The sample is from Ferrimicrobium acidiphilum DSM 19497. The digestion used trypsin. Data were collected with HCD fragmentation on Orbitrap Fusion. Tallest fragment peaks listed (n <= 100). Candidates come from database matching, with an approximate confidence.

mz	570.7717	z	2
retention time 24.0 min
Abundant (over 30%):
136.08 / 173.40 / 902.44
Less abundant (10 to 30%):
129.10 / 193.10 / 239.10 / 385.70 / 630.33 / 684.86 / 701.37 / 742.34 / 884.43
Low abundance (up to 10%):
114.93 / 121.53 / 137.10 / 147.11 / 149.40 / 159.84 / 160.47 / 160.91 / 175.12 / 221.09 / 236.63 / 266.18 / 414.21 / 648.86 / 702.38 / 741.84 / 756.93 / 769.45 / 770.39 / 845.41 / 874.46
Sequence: KAIMDAASGGYG
Conf.: fairly high
Mods: none; Elemental formula: C48H77N13O17S; Calculated monoisotopic mass: 1139.5281 Da; Share of listed intensity explained: 58%; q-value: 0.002; Species: Ferrimicrobium acidiphilum
Peak annotations:
| m/z | ion |
|---|---|
| 136.08 | Y immonium |
| 221.09 | y2-H2O |
| 239.10 | y2 |
| 385.70 | b8-H2O++ |
| 414.21 | b9-H2O++ |
| 630.33 | b6 |
| 701.37 | b7 |
| 770.39 | b8-H2O |
| 845.41 | b9 |
| 884.43 | b10-H2O |
| 902.44 | b10 |